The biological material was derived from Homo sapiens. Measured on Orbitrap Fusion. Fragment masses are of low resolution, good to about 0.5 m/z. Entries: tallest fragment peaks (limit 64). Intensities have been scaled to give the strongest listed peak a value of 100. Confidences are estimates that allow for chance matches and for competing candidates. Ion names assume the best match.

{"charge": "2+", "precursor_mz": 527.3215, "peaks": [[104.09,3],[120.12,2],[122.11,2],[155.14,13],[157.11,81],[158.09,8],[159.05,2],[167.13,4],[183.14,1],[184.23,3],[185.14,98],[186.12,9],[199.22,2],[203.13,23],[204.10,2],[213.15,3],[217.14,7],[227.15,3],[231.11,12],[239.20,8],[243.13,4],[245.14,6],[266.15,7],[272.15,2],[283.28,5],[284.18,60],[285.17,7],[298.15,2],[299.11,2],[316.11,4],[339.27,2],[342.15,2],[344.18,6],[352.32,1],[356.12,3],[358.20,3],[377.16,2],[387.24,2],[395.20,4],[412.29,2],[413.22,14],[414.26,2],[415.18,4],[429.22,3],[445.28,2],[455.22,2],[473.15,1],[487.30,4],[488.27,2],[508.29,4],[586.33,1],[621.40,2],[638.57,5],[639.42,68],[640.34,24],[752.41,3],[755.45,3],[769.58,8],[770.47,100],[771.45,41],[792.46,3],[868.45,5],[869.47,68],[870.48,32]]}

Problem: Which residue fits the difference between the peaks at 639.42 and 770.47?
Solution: The residue mass of methionine (M) is 131.04, which matches the gap of 131.05.

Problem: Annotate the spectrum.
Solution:
- y(3), 413.22
- y(5), 639.42
- y(6), 770.47
- y(7), 869.47
- b(4), 415.18
- y(3)-18, 395.20
- y(4)-18, 508.29
- y(5)-18, 621.40
- a(2), 157.11
- y(1) or b(2), 185.14
- y(2) or b(3), 284.18
- immonium M, 104.09
- y(3) 13C, 414.26
- y(5) 13C, 640.34
- y(6) 13C, 771.45
- y(7) 13C, 870.48

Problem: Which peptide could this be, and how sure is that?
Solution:
  ALVMLLEVR[Label:13C(6)15N(4)] (prob. 0.99)

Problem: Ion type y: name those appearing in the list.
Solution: y3, y5, y6 and y7.